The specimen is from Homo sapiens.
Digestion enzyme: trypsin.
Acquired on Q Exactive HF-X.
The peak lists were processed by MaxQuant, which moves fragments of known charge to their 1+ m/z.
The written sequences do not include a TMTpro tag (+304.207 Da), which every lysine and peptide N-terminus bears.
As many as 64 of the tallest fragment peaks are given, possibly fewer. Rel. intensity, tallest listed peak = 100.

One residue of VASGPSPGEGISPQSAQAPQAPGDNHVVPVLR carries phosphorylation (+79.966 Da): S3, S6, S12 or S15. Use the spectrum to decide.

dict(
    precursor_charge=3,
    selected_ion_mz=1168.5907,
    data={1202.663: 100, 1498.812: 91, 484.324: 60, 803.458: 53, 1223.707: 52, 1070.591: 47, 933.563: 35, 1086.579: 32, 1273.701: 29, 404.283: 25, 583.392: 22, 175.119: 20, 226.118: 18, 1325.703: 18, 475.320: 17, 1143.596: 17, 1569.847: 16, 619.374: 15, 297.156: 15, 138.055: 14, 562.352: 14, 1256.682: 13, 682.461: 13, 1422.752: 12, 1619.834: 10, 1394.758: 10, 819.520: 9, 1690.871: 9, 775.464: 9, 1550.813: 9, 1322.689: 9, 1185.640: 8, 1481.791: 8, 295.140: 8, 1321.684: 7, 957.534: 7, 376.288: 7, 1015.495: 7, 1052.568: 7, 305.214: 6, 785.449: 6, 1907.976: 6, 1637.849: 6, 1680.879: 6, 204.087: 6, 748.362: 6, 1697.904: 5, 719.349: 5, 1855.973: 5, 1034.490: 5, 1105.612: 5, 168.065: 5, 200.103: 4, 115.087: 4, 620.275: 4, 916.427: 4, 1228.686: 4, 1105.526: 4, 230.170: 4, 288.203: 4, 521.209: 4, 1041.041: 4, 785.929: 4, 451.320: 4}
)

The modification resides on S12; written in full, VASGPSPGEGIS[+79.9663]PQSAQAPQAPGDNHVVPVLR. S12 fits y20++ at 1041.041 and y18+ at 1855.973; the alternative, S15, fails to. Judged by b6+ at 803.458, b9+ at 1086.579 and b10+ at 1143.596, the fit is to S12 and not to S6. Modification at S12 explains b6+ at 803.458, b9+ at 1086.579 and b10+ at 1143.596; modification at S3 does not.

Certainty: 99%
Assigned peaks:
* 1202.663 = y11+
* 1498.812 = y14+
* 484.324 = y4+
* 803.458 = b6+
* 933.563 = y8+
* 1086.579 = b9+
* 1273.701 = y12+
* 404.283 = b1+
* 583.392 = y5+
* 175.119 = y1+
* 226.118 = int PQ
* 1325.703 = b12-H3PO4+
* 475.320 = b2+
* 1143.596 = b10+
* 1569.847 = y15+
* 619.374 = b4+
* 297.156 = int QAP
* 562.352 = b3+
* 1256.682 = b11+
* 682.461 = y6+
* 1422.752 = b13-H3PO4+
* 819.520 = y7+
* 775.464 = a6+
* 1550.813 = b14-H3PO4+
* 1185.640 = y11-NH3+
* 1481.791 = y14-NH3+
* 957.534 = b8+
* 376.288 = a1+
* 305.214 = cleaved tag
* 785.449 = b6-H2O+
* 1907.976 = b18-H3PO4+
* 1637.849 = b15-H3PO4+
* 1680.879 = y16-NH3+
* 1697.904 = y16+
* 1855.973 = y18+
* 1105.612 = y10+
* 200.103 = int AQ
* 620.275 = int PGDNHV
* 1228.686 = a11+
* 288.203 = y2+
* 521.209 = int PGDNH
* 1041.041 = y20++